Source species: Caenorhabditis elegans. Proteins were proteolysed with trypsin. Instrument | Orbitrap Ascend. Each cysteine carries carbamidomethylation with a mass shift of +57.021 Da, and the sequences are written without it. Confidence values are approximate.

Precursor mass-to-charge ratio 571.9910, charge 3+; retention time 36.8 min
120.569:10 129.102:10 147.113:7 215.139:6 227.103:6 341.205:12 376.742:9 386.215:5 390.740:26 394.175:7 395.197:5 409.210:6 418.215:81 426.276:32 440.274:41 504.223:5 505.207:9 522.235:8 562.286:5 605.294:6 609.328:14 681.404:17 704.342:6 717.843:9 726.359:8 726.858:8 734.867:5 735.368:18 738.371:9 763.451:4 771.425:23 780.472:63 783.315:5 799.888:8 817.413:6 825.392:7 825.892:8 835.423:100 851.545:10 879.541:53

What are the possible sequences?
  KIRPADVVPETIM[+15.9949]TK (confidence 99%)

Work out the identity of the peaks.
129.102 [y1-H2O], 147.113 [y1], 215.139 [internal-TI], 227.103 [internal-PE], 341.205 [b6 2+], 386.215 [y7-CH4SO 2+], 390.740 [b7 2+], 395.197 [y3], 409.210 [y7-H2O 2+], 418.215 [y7 2+], 440.274 [b8 2+], 609.328 [y5], 681.404 [b6], 738.371 [y6], 763.451 [b7-NH3], 771.425 [y7-CH4SO], 780.472 [b7], 817.413 [y7-H2O], 835.423 [y7], 851.545 [a8], 879.541 [b8]

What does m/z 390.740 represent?
Assignment for m/z 390.740: b7 2+, i.e. the first 7 residues (KIRPADV), charge 2+.

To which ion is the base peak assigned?
The peak at m/z 835.423 is assigned to y7, which represents the last 7 residues (PETIMTK), charge 1+.

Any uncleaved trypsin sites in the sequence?
1 altogether: after K1.